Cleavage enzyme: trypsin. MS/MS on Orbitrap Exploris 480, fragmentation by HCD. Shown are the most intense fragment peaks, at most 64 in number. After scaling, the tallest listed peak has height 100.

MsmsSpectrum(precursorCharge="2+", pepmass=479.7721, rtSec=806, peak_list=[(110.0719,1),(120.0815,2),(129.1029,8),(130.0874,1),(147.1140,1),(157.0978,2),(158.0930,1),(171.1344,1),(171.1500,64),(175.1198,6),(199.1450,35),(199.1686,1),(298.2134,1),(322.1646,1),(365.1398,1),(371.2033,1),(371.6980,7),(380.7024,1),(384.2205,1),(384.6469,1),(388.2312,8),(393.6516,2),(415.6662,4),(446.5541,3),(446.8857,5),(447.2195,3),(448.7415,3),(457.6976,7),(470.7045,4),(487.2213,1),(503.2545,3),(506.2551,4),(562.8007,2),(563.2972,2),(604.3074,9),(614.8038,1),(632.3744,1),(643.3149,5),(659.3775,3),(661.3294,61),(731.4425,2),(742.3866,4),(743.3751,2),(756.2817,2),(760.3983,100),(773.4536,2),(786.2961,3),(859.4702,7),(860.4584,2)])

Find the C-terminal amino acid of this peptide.
Arginine, written R.

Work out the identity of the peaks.
m/z 129.1029: int. VG-CO
m/z 157.0978: int. VG
m/z 158.0930: y1-NH3
m/z 171.1500: a2
m/z 175.1198: y1
m/z 199.1450: b2
m/z 298.2134: b3
m/z 322.1646: y6-H2O++
m/z 371.2033: y3-NH3
m/z 371.6980: y7-H2O++
m/z 380.7024: y7++
m/z 388.2312: y3
m/z 503.2545: y4
m/z 604.3074: y5
m/z 643.3149: y6-H2O
m/z 661.3294: y6
m/z 742.3866: y7-H2O
m/z 743.3751: y7-NH3
m/z 760.3983: y7
m/z 859.4702: y8

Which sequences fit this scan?
VVVGTDNVR
Certainty: 99%